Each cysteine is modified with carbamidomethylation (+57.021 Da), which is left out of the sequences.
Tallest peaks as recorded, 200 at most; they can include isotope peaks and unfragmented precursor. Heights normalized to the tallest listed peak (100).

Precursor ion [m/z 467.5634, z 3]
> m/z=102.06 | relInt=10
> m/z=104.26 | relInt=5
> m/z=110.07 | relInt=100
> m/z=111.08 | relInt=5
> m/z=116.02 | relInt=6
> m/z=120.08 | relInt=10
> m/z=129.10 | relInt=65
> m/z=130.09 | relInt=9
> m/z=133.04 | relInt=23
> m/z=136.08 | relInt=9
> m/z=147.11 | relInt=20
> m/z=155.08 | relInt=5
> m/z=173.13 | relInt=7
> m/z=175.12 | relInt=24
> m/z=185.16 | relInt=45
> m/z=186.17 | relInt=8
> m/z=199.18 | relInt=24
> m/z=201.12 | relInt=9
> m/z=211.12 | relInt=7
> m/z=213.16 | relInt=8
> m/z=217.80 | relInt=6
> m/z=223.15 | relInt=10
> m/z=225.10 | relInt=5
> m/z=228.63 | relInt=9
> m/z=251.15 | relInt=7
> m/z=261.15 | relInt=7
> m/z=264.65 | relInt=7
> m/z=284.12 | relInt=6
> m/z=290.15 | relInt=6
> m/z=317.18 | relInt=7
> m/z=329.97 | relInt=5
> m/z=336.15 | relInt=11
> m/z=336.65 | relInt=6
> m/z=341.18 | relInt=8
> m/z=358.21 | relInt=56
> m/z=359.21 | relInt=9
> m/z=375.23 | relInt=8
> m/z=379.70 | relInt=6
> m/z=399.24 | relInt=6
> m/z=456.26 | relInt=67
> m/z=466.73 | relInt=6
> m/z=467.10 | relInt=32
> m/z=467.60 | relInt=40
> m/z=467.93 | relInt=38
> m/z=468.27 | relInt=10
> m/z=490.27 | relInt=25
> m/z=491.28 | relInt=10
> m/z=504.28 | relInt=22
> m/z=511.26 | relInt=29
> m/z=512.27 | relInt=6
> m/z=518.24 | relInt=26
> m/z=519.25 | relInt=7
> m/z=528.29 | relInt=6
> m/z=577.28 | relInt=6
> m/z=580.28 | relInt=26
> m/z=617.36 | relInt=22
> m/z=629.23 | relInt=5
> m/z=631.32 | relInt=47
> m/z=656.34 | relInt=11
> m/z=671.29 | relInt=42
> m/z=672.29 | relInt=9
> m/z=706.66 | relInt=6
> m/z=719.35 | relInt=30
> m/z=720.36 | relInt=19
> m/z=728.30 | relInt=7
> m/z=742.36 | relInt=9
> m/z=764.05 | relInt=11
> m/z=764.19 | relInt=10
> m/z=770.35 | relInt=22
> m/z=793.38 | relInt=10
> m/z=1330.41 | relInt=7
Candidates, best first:
#1 ARPADCVLCPNK 99%
Mods: only the fixed ones
Formula: C57H97N19O18S2
Theoretical neutral mass: 1399.6700 Da
Error: -1.2 ppm
Explained intensity: 35%
Protein match: Bromodomain-containing protein 1 (Brd1, G5E8P1)
Location: 266-277
Species: Mus musculus
Order not shown by the fragments: A1-D5
Labelled peaks:
| m/z | ion |
|---|---|
| 147.11 | y1 +K |
| 261.15 | y2 +N |
| 358.21 | y3 +P |
| 518.24 | y4 +C |
| 631.32 | y5 +L |
| 511.26 | b5 |
| 671.29 | b6 +C |
| 336.15 | b6++ |
| 770.35 | b7 +V |
| 129.10 | y1-H2O |
| 130.09 | y1-NH3 |
| 341.18 | y3-NH3 |
| 211.12 | b2-NH3 |
| 742.36 | a7 |
| 284.12 | internal PAD |
| 133.04 | immonium C(cam) |
| 336.65 | b6++ isotope |
| 359.21 | y3 isotope |
| 519.25 | y4 isotope |
| 672.29 | b6 isotope |

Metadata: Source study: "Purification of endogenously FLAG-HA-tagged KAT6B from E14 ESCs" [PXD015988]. Sample origin: Mus musculus. Nuclear extract, anti-FLAG bead pull-down, 3xFLAG peptide elution, SDS-PAGE, in-gel trypsin digestion, StageTip cleanup; nanoLC on 50 cm EASY-Spray column, Orbitrap Fusion Lumos DDA with HCD and ion trap MS2. Sample conditions: strain: E14 embryonic stem cells; material: nuclear extract; genotype: endogenous N-terminal FLAG-HA-tagged Kat6b; treatment: FLAG affinity purification, bait KAT6B; extract: anti-FLAG pull-down eluate, in-gel trypsin digest. enzyme=trypsin. Note that the data were acquired on Orbitrap Fusion Lumos with HCD fragmentation.